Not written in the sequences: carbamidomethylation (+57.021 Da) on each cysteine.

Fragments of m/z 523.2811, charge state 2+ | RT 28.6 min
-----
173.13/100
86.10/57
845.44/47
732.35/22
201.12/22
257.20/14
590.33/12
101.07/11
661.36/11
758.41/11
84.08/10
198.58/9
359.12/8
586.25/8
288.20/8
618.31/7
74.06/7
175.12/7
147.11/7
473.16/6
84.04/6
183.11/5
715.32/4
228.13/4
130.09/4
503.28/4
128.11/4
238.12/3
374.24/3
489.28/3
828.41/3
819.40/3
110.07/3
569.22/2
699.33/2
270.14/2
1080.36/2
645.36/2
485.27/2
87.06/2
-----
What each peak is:
  147.11 y1 +K
  374.24 y3 +NI
  503.28 y4 +E
  618.31 y5 +D
  732.35 y6 +N
  845.44 y7 +I
  201.12 b2 +TV
  130.09 y1-NH3
  485.27 y4-H2O
  715.32 y6-NH3
  828.41 y7-NH3
  183.11 b2-H2O
  74.06 a1
  173.13 a2
  228.13 int IN
  359.12 int NDE
  473.16 int NDEN
  84.04 immonium E-H2O
  84.08 immonium K-NH3
  86.10 immonium L/I
  87.06 immonium N
Interpretation: TVINDENIK
Probability correct: 99%
Could also be: nothing close
Modifications: none
Elemental formula: C44H76N12O17
Intensity explained: 74%
Source protein: Staphylococcal nuclease domain-containing protein (A0A5K4F452)
Observed mass: 1044.548 Da
Apparently also in the isolation window: LSSPATLNSR/2 at m/z 523.29, with y1 175.12, y4 489.28, y5 590.33, y6 661.36, y7 758.41

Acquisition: Sample: Schistosoma mansoni. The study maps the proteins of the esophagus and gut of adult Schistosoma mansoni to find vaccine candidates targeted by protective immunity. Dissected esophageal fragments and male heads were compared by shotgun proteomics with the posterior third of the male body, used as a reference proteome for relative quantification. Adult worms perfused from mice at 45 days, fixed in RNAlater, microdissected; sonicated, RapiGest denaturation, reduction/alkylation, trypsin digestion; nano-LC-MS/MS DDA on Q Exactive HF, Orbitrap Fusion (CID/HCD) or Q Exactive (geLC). Conditions of this sample: material: esophageal fragment; time: adult, 45 days after mouse infection. Proteins were digested with trypsin.